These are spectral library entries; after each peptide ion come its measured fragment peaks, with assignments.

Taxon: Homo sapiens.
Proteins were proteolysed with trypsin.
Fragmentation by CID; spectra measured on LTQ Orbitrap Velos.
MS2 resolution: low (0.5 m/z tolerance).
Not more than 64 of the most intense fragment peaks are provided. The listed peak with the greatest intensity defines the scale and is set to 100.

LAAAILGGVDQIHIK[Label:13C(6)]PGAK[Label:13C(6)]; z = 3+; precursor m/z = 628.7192
• 1009.71 → 2;
• 1008.71 → 2;
• 980.69 → 2;
• 886.77 → 3;
• 885.99 → 3;
• 881.66 → 2 "b10";
• 851.69 → 5;
• 850.82 → 35 "y17 2+";
• 841.76 → 2;
• 840.80 → 2;
• 829.75 → 2;
• 816.32 → 2;
• 815.33 → 17 "y16 2+";
• 813.21 → 4;
• 812.29 → 12;
• 803.28 → 2;
• 780.68 → 4;
• 779.84 → 31 "y15 2+";
• 763.69 → 2 "y7 isotope";
• 762.80 → 5 "y7";
• 738.51 → 2;
• 733.88 → 2;
• 724.18 → 6;
• 723.30 → 71 "y14 2+";
• 667.65 → 7;
• 666.76 → 100 "y13 2+";
• 660.71 → 3;
• 657.88 → 3;
• 651.65 → 2;
• 643.59 → 2;
• 639.21 → 2;
• 638.28 → 19 "y12 2+";
• 620.68 → 3;
• 620.07 → 4;
• 619.29 → 6;
• 616.97 → 2;
• 611.63 → 4;
• 610.65 → 8 "b7";
• 609.74 → 4 "y11 2+";
• 599.81 → 2;
• 598.62 → 2;
• 597.63 → 8;
• 597.01 → 2;
• 576.69 → 2;
• 572.18 → 2;
• 567.78 → 8 "y17 3+";
• 560.67 → 2;
• 560.04 → 2 "y10 2+";
• 554.58 → 5 "b6 isotope";
• 553.55 → 18 "b6";
• 543.92 → 3;
• 525.63 → 3;
• 508.42 → 2;
• 502.69 → 2 "y9 2+";
• 497.69 → 2;
• 482.64 → 2;
• 441.56 → 3;
• 440.58 → 11 "b5";
• 412.58 → 3;
• 395.65 → 2;
• 369.61 → 2;
• 327.49 → 5 "b4";
• 299.55 → 2;
• 256.38 → 3 "b3"
Match confidence: firm

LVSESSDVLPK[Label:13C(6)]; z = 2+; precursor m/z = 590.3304
• 1040.58 → 3;
• 968.62 → 12 "y9 isotope";
• 967.62 → 100 "y9";
• 966.75 → 7;
• 936.60 → 3;
• 933.59 → 3;
• 930.61 → 16 "b9";
• 912.58 → 7 "b9-H2O";
• 894.53 → 4;
• 893.51 → 7;
• 880.58 → 6 "y8";
• 817.54 → 9 "b8";
• 799.54 → 3 "b8-H2O";
• 766.65 → 6;
• 765.87 → 5;
• 764.56 → 4;
• 763.58 → 7;
• 762.74 → 9;
• 754.19 → 3;
• 751.58 → 15 "y7";
• 710.56 → 4;
• 698.66 → 3;
• 697.71 → 4;
• 664.50 → 15 "y6";
• 652.44 → 3;
• 651.44 → 8;
• 650.45 → 9;
• 599.44 → 3;
• 584.17 → 3;
• 583.49 → 4;
• 582.49 → 4;
• 581.52 → 70 "precursor-H2O 2+";
• 580.68 → 35;
• 579.40 → 16;
• 578.50 → 11;
• 577.70 → 10;
• 575.62 → 4;
• 574.67 → 5;
• 573.42 → 3;
• 572.50 → 12;
• 571.59 → 8;
• 568.57 → 3;
• 567.58 → 3;
• 562.47 → 3;
• 558.20 → 5;
• 553.40 → 3;
• 536.33 → 3;
• 533.64 → 5;
• 529.44 → 3;
• 528.53 → 3;
• 516.37 → 4 "b5";
• 515.35 → 3;
• 511.44 → 4;
• 510.42 → 4;
• 500.42 → 3;
• 484.42 → 10 "y9 2+";
• 476.46 → 4;
• 475.46 → 5;
• 462.42 → 3 "y4";
• 429.34 → 4 "b4";
• 363.43 → 9 "y3";
• 250.30 → 10 "y2";
• 213.22 → 10 "b2";
• 185.18 → 8 "a2"
Match confidence: firm

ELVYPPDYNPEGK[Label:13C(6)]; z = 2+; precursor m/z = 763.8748
• 1284.75 → 2 "y11";
• 1186.57 → 7 "y10 isotope";
• 1185.65 → 17 "y10";
• 1100.64 → 3;
• 1093.79 → 2;
• 1091.59 → 2 "b9";
• 1037.87 → 3;
• 1032.88 → 3;
• 1023.57 → 33 "y9 isotope";
• 1022.57 → 100 "y9";
• 1010.33 → 3;
• 1004.51 → 3 "y9-H2O";
• 980.99 → 3;
• 975.33 → 2;
• 964.70 → 2;
• 963.66 → 3;
• 926.72 → 3 "y8 isotope";
• 925.63 → 5 "y8";
• 814.60 → 2 "b7";
• 755.55 → 7;
• 754.79 → 18 "precursor-H2O 2+";
• 753.85 → 5;
• 752.31 → 6;
• 751.53 → 7;
• 749.34 → 2;
• 748.33 → 4;
• 746.61 → 8;
• 745.59 → 11;
• 743.09 → 2;
• 742.10 → 5;
• 741.27 → 2;
• 736.83 → 2;
• 732.74 → 3;
• 731.81 → 3;
• 730.82 → 2;
• 727.15 → 2;
• 720.41 → 4;
• 719.31 → 2;
• 713.60 → 2 "y6";
• 711.20 → 2;
• 710.25 → 2;
• 707.65 → 3;
• 700.60 → 2;
• 699.58 → 2;
• 697.57 → 2;
• 671.77 → 2;
• 669.65 → 4;
• 663.08 → 2;
• 650.31 → 2;
• 642.73 → 3;
• 602.35 → 2;
• 593.42 → 20 "y10 2+";
• 551.46 → 2;
• 511.94 → 31 "y9 2+";
• 506.41 → 2 "b4 isotope";
• 505.39 → 13 "b4";
• 487.36 → 4 "b4-H2O";
• 477.40 → 6 "a4";
• 436.41 → 2 "y4";
• 406.35 → 2;
• 342.36 → 10 "b3";
• 324.31 → 3 "b3-H2O";
• 296.36 → 2;
• 243.26 → 4 "b2"
Match confidence: firm